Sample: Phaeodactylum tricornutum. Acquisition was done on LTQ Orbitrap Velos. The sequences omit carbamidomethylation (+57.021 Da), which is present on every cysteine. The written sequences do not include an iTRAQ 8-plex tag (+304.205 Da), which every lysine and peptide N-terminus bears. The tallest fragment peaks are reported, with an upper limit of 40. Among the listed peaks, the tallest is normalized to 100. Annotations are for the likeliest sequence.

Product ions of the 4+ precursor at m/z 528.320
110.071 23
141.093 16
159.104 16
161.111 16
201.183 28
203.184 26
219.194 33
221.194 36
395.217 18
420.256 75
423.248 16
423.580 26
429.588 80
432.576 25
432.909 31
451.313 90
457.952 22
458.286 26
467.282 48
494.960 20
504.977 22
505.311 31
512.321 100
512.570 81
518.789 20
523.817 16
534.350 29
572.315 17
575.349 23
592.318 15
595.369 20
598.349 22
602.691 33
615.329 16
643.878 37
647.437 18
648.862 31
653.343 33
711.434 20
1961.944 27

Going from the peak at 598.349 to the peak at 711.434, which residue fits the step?
The interval measures 113.085 and matches leucine or isoleucine (L/I), residue mass 113.084.

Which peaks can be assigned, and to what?
451.313 = y1, 598.349 = y2, 711.434 = y3, 575.349 = b5++, 643.878 = b6++, 429.588 = b6+++, 467.282 = b7+++, 504.977 = b8+++, 534.350 = y2-CH4SO, 647.437 = y3-CH4SO, 512.321 = p-CH4SO++++, 523.817 = p-H2O++++, 110.071 = immonium H, 505.311 = b8+++ isotope, 512.570 = p-CH4SO++++ isotope

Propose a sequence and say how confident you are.
HAFKGHLLM[Oxidation]K (99%)

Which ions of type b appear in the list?
b5, b6, b7 and b8.